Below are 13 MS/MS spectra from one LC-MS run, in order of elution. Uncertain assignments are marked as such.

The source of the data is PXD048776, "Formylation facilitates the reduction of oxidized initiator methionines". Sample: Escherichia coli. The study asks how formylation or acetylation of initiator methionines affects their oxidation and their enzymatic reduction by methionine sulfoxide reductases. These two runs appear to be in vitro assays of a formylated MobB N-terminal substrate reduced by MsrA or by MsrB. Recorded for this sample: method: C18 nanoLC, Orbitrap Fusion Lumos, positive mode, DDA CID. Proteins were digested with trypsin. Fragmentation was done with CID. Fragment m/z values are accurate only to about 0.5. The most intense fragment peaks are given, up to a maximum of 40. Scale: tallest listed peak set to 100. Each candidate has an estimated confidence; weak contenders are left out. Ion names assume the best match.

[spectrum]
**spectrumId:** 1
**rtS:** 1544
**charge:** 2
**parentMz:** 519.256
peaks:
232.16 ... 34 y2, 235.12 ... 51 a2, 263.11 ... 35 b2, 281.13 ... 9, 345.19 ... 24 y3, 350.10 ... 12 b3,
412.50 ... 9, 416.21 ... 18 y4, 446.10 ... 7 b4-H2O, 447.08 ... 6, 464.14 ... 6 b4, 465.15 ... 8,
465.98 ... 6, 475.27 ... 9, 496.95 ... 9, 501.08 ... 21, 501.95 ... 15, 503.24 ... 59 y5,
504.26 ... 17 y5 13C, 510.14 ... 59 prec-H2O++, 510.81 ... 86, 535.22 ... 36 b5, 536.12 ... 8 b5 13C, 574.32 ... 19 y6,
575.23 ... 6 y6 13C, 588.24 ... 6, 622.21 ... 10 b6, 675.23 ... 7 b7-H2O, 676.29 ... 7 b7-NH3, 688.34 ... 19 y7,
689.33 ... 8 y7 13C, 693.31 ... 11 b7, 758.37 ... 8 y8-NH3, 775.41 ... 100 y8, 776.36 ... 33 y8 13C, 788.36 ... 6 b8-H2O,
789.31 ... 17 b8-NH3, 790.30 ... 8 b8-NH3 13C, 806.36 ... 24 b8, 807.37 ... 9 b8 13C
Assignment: M[+31.9898]VSNASALGR
Assignment confidence: good
Could also be: n/a
Monoisotopic mass: 1036.4971 Da; Neutral mass: 1036.497 Da

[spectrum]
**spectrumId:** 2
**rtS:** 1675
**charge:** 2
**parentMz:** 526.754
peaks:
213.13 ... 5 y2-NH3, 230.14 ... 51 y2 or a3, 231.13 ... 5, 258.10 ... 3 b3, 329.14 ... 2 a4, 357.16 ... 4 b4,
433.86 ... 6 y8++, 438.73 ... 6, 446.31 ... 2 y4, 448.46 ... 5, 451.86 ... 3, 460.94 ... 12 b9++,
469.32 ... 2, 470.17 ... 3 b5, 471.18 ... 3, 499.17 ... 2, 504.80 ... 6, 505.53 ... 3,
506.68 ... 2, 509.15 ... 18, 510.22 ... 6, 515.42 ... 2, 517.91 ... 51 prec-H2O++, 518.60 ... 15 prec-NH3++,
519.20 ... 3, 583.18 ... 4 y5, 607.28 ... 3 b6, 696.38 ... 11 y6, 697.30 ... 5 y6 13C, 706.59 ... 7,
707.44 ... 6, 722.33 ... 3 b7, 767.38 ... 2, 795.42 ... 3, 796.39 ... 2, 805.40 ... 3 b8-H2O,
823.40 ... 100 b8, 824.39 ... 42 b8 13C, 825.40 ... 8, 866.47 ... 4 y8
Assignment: ADAVLHDTPN
Assignment confidence: firm
Could also be: n/a
Monoisotopic mass: 1051.4934 Da; Neutral mass: 1051.493 Da

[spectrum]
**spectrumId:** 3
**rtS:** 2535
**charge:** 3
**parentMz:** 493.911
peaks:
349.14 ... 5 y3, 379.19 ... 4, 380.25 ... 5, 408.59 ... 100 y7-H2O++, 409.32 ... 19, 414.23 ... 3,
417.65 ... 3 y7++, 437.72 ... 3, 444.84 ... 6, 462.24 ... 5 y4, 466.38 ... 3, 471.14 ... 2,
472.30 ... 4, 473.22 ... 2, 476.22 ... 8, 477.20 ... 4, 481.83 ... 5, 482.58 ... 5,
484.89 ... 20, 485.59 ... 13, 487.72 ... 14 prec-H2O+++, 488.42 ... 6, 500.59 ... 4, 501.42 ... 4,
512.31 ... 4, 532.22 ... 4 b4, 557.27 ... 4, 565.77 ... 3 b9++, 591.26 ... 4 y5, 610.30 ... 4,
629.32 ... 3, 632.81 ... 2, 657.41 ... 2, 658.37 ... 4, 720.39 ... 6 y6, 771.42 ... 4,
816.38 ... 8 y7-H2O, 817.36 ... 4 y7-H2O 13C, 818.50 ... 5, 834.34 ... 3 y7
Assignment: RLDM[+15.9949]LNEELSDK as its M+1 isotope
Assignment confidence: firm
Could also be: n/a
Monoisotopic mass: 1477.7083 Da; Neutral mass: 1478.711 Da (M+1 peak)

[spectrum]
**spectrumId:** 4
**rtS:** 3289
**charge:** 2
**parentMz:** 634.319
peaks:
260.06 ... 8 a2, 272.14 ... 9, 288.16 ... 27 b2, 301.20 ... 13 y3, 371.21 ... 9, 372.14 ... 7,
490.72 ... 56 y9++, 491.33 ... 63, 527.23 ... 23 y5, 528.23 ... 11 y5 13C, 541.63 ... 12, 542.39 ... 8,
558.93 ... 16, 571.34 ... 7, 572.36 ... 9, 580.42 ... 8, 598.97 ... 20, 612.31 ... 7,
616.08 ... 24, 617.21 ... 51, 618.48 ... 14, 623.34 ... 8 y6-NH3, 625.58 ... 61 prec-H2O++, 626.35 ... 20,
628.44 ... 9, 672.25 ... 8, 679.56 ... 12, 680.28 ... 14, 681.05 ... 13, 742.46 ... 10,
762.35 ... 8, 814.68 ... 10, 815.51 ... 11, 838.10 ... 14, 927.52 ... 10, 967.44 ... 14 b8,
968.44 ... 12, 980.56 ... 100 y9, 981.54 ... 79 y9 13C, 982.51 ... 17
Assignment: WTPDQLPEPGK
Assignment confidence: firm
Could also be: n/a
Monoisotopic mass: 1266.6245 Da; Neutral mass: 1266.623 Da

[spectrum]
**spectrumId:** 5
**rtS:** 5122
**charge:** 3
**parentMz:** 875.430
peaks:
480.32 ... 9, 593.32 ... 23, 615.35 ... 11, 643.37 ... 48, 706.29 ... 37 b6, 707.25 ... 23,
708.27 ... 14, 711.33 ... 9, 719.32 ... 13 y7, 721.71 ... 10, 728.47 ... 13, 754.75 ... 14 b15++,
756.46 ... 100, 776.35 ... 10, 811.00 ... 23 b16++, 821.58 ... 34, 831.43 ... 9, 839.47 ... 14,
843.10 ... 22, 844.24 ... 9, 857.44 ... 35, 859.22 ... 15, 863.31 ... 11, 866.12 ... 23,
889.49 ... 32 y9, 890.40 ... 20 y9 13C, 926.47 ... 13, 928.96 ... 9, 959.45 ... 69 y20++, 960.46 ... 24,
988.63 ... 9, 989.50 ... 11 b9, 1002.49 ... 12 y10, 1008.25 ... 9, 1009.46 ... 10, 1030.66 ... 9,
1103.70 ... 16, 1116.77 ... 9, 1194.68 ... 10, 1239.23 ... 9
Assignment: FMQEAVPEGTGAM[+15.9949]AAIIGLDDASIAK as its M+2 isotope
Assignment confidence: tentative
Could also be: n/a
Neutral mass: 2623.268 Da (M+2 peak)

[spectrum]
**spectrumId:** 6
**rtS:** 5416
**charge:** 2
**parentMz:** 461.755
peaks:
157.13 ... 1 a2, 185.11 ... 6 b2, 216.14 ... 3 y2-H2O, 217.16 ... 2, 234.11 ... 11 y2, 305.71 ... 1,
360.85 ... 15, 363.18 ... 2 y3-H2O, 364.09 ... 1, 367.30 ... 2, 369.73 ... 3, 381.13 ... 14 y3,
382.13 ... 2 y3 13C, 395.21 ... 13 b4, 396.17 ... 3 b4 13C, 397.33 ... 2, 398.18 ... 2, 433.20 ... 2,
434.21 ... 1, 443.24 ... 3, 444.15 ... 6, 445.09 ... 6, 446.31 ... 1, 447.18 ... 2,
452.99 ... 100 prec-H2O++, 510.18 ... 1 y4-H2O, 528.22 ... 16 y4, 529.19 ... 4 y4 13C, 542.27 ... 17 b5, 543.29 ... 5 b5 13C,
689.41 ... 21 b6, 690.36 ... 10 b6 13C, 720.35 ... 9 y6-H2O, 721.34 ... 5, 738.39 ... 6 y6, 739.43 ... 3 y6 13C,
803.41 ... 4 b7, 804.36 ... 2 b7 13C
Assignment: IAPIFFNT
Assignment confidence: firm
Could also be: n/a
Monoisotopic mass: 921.4960 Da; Neutral mass: 921.495 Da

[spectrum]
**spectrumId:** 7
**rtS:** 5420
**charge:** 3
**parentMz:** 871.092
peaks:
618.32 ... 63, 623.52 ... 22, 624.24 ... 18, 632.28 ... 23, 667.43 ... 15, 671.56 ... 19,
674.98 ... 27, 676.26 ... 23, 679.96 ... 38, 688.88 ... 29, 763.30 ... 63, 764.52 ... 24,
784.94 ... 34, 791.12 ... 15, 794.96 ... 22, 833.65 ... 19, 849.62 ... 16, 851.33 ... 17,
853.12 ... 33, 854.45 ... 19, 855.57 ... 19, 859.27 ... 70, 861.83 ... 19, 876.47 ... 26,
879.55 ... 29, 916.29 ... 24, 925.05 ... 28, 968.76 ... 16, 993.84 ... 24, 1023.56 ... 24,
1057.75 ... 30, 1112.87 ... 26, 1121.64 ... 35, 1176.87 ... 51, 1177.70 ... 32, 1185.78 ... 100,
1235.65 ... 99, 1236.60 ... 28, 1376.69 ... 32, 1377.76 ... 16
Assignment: no reliable match
Neutral mass: 2610.254 Da

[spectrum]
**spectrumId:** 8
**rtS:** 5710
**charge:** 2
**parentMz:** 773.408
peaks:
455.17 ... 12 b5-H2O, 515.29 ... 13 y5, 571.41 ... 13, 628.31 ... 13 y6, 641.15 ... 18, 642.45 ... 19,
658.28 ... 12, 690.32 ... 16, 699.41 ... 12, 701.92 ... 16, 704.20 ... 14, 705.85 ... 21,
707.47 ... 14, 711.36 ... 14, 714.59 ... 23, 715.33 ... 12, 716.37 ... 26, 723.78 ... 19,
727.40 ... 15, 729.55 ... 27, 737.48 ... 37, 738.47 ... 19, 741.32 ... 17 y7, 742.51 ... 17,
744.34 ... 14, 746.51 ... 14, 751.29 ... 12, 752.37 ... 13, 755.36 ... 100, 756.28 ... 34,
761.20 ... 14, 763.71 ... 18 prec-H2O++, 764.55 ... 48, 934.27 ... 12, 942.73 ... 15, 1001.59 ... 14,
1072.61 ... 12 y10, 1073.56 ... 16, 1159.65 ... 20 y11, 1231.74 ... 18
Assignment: WGAASSEDLLAVIGR as its M+1 isotope
Assignment confidence: fair
Could also be: n/a
Neutral mass: 1544.801 Da (M+1 peak)

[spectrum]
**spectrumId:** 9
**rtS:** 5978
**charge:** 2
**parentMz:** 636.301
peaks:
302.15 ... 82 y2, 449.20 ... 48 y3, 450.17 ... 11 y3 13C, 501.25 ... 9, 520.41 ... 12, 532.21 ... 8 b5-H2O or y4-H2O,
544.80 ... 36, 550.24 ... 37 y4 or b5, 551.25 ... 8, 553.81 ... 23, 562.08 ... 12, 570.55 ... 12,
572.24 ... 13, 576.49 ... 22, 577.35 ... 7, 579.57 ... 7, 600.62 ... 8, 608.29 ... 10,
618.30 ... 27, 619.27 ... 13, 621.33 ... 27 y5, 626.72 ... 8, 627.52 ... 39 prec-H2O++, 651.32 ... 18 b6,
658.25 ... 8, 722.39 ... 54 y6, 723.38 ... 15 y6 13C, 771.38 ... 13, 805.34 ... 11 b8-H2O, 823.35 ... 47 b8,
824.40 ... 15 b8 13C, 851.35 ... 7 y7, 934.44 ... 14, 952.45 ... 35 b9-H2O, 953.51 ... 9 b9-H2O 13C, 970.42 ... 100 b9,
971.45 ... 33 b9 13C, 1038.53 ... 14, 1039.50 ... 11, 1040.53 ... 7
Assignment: GISYETATFPW
Assignment confidence: firm
Could also be: n/a
Monoisotopic mass: 1270.5870 Da; Neutral mass: 1270.587 Da

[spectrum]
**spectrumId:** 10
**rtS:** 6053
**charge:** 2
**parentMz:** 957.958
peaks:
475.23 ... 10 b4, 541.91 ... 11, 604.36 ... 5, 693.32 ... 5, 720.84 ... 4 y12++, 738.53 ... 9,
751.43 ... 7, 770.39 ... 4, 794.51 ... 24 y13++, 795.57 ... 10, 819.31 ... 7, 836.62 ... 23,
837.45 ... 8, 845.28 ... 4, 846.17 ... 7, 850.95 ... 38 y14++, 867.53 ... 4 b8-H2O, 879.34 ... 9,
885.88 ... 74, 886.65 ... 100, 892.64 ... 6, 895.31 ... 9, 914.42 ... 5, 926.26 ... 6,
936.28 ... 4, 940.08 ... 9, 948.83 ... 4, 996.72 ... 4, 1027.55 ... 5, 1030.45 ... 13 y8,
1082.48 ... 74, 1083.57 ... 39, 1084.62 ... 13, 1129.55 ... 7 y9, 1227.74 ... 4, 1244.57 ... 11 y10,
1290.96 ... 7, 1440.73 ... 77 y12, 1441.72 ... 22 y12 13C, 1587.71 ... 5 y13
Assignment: TIIM[+15.9949]PVDVFEM[+31.9898]ELSDK
Assignment confidence: tentative
Could also be: n/a
Neutral mass: 1913.901 Da

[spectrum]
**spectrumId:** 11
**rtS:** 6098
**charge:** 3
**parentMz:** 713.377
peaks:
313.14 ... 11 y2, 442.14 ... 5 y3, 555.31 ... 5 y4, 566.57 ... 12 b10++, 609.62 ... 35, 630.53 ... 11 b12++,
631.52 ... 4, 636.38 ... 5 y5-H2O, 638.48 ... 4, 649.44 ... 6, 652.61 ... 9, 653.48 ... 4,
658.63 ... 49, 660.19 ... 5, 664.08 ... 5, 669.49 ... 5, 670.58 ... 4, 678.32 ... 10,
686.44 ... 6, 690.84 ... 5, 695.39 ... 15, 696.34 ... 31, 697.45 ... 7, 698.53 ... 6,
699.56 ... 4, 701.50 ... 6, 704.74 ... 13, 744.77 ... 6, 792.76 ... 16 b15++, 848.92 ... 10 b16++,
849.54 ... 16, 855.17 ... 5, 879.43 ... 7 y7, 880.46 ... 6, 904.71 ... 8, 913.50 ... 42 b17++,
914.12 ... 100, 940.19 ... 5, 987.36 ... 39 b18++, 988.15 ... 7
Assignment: QYTTLEKPVAGAPQVLEFF
Assignment confidence: good
Could also be: n/a
Monoisotopic mass: 2137.1096 Da; Neutral mass: 2137.109 Da

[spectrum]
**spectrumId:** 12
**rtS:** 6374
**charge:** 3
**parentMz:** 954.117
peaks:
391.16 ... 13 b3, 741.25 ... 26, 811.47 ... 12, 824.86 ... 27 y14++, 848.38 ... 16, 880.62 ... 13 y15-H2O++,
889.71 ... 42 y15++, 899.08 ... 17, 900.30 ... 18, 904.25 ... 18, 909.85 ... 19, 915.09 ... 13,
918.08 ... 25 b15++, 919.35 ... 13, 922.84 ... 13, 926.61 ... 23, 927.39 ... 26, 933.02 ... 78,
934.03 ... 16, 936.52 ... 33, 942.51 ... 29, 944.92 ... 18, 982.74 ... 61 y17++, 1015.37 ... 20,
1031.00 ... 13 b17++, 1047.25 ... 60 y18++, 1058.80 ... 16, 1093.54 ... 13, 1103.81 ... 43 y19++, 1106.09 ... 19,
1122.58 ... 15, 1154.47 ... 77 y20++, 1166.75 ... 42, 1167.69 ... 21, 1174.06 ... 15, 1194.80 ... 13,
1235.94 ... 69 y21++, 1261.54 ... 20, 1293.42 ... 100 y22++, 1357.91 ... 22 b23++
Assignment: M[+15.9949]QDYTLEADEGRDMM[+31.9898]LLDALIQLK
Assignment confidence: speculative
Could also be: M[+15.9949]QDYTLEADEGRDM[+31.9898]MLLDALIQLK (speculative)
Too few site-determining ions to place the modification firmly.
Neutral mass: 2859.329 Da

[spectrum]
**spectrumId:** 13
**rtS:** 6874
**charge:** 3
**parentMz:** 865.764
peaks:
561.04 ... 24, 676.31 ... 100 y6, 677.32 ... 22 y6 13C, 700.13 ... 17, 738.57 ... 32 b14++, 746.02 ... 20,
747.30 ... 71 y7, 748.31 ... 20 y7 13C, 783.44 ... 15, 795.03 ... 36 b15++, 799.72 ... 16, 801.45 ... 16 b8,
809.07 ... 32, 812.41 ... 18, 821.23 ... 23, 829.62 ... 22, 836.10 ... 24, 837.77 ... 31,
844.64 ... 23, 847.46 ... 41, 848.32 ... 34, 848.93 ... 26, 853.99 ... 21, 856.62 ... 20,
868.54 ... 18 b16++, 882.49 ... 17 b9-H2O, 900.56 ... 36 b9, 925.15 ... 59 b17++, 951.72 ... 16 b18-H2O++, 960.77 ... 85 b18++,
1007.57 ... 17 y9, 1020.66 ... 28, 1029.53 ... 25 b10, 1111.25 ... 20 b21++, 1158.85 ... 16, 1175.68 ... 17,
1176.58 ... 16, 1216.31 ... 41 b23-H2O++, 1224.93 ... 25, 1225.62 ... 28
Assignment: LDIATGETVEFAEVLM[+15.9949]IAN[+0.9840]GEEVK
Assignment confidence: fair
Could also be: n/a
Neutral mass: 2594.270 Da